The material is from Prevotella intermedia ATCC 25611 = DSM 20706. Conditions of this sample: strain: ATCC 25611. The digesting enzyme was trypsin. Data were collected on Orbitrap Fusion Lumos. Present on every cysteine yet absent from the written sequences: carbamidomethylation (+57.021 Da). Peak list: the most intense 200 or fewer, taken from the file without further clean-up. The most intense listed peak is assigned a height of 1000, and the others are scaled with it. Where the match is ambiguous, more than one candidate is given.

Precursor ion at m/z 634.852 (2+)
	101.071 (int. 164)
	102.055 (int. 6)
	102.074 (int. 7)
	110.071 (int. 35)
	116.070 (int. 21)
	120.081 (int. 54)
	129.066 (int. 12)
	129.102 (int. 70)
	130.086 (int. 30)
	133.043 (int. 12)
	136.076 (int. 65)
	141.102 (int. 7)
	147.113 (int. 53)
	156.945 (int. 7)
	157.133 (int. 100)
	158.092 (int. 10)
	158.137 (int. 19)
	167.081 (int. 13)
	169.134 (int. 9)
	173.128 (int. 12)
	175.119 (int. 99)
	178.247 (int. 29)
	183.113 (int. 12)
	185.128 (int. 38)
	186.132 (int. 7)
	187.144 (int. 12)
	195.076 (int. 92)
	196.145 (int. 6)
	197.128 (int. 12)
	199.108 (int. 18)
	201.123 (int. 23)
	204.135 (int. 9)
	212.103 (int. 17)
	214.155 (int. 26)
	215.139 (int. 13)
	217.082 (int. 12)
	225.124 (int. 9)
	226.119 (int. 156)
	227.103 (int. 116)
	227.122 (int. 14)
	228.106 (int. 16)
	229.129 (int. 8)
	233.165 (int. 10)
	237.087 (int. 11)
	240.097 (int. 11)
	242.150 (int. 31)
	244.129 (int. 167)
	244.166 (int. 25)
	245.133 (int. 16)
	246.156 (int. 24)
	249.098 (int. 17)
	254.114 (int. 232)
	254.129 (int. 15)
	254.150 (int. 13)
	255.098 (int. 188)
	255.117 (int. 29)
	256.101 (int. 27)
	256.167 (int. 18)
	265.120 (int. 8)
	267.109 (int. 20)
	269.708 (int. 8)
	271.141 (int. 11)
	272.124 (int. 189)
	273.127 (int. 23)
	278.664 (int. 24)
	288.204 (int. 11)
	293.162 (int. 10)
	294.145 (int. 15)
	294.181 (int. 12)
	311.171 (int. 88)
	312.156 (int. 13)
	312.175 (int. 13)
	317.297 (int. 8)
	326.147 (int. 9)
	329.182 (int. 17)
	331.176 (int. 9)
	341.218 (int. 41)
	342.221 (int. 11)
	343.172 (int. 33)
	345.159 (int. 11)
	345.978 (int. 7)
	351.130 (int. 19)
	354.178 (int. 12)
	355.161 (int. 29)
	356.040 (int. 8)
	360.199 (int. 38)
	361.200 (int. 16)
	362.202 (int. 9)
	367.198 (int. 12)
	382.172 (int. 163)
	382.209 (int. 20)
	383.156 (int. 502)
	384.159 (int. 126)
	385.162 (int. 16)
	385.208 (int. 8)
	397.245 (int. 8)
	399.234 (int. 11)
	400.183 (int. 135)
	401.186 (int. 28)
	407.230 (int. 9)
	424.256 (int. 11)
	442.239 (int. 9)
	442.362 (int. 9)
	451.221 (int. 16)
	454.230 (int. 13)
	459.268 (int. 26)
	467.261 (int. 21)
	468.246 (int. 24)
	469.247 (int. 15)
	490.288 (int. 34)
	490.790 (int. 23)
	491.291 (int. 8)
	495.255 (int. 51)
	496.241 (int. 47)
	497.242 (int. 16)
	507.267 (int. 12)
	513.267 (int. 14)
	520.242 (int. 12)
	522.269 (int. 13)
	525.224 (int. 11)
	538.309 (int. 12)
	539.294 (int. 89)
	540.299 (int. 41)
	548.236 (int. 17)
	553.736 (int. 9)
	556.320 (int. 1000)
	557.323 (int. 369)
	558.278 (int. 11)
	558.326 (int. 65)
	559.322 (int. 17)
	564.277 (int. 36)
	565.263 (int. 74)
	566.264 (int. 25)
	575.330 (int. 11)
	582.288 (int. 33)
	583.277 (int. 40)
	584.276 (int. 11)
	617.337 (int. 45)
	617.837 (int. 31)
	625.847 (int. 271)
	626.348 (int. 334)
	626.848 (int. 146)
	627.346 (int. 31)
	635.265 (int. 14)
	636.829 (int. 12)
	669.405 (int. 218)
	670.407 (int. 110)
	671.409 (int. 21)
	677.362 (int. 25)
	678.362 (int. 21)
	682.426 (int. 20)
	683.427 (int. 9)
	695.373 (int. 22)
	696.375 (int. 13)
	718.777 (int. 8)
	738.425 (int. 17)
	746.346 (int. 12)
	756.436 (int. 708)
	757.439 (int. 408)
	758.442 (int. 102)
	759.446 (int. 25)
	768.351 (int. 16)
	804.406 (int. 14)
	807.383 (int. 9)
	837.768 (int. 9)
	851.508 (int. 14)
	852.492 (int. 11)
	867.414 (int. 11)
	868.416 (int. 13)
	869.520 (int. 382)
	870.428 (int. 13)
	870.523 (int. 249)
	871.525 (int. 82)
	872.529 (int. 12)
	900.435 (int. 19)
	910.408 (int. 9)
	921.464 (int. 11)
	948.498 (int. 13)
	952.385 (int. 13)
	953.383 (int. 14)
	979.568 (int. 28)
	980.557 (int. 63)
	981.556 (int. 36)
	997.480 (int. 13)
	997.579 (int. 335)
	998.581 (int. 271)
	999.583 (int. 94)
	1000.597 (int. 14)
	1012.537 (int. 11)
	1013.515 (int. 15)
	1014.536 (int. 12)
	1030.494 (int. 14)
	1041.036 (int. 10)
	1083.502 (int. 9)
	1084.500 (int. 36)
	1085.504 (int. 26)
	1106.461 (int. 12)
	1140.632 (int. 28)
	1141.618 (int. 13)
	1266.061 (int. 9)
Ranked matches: {"QE[+14.0157]QLSIPVNAR": 0.45, "QE[+14.0157]QISIPVNAR": 0.45}
Neutral mass: 1267.689 Da
Ions assigned (first sequence): 175.119 -> y1; 246.156 -> y2; 360.199 -> y3; 459.268 -> y4; 556.320 -> y5; 278.664 -> y5^2+; 669.405 -> y6; 756.436 -> y7; 869.520 -> y8; 997.579 -> y9; 1140.632 -> y10; 272.124 -> b2; 400.183 -> b3; 513.267 -> b4; 158.092 -> y1-17; 229.129 -> y2-17; 343.172 -> y3-17; 442.239 -> y4-17; 539.294 -> y5-17; 738.425 -> y7-18; 851.508 -> y8-18; 852.492 -> y8-17; 979.568 -> y9-18; 980.557 -> y9-17; 490.288 -> y9-18^2+; 254.114 -> b2-18; 255.098 -> b2-17; 382.172 -> b3-18; 383.156 -> b3-17; 495.255 -> b4-18; 496.241 -> b4-17; 582.288 -> b5-18; 583.277 -> b5-17; 695.373 -> b6-18; 101.071 -> a1; 244.129 -> a2; 625.847 -> parent-18^2+; 169.134 -> int PV-28; 173.128 -> int LS-28; 183.113 -> int LS-18; 197.128 -> int PV; 201.123 -> int LS; 214.155 -> int QL-28; 242.150 -> int QL; 311.171 -> int PVN; 329.182 -> int QLS; 367.198 -> int E[+14.0157]QL-18; 382.209 -> int PVNA; 385.208 -> int E[+14.0157]QL; 397.245 -> int SIPV; 424.256 -> int IPVN; 102.074 -> a1 iso1; 245.133 -> a2 iso1; 256.101 -> b2-17 iso1; 273.127 -> b2 iso1; 312.175 -> int PVN iso1; 361.200 -> y3 iso1; 384.159 -> b3-17 iso1; 385.162 -> b3-17 iso2; 401.186 -> b3 iso1; 490.790 -> y9-18^2+ iso1; 491.291 -> y9-18^2+ iso2; 497.242 -> b4-17 iso1; 540.299 -> y5-17 iso1; 557.323 -> y5 iso1; 558.326 -> y5 iso2; 584.276 -> b5-17 iso1; 626.348 -> parent-18^2+ iso1; 626.848 -> parent-18^2+ iso2; 627.346 -> parent-18^2+ iso3; 670.407 -> y6 iso1; 671.409 -> y6 iso2; 696.375 -> b6-18 iso1; 757.439 -> y7 iso1; 758.442 -> y7 iso2; 759.446 -> y7 iso3; 870.523 -> y8 iso1; 871.525 -> y8 iso2; 872.529 -> y8 iso3; 981.556 -> y9-17 iso1; 998.581 -> y9 iso1; 999.583 -> y9 iso2